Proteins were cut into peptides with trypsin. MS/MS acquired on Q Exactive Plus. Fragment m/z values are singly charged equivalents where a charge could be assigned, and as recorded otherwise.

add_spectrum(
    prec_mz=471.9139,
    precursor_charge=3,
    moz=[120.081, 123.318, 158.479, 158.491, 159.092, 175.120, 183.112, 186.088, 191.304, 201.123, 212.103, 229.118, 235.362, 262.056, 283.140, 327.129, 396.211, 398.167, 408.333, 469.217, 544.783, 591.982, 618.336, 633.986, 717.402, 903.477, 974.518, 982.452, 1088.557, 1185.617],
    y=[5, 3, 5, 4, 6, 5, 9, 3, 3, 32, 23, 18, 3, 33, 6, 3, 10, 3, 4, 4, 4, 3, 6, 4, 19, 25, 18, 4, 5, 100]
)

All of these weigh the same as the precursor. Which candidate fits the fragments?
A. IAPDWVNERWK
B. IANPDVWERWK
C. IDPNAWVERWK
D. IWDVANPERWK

Option: C; peptide: IDPNAWVERWK.

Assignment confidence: very strong
Fragment ions: 618.336 (y_4), 717.402 (y_5), 903.477 (y_6), 974.518 (y_7), 1088.557 (y_8), 544.783 (y_8(2+)), 1185.617 (y_9), 229.118 (b_2), 201.123 (a_2), 186.088 (int(NA)), 212.103 (int(PN)), 283.140 (int(PNA)), 327.129 (int(DPN)), 398.167 (int(DPNA)), 469.217 (int(PNAW)), 159.092 (imm(W))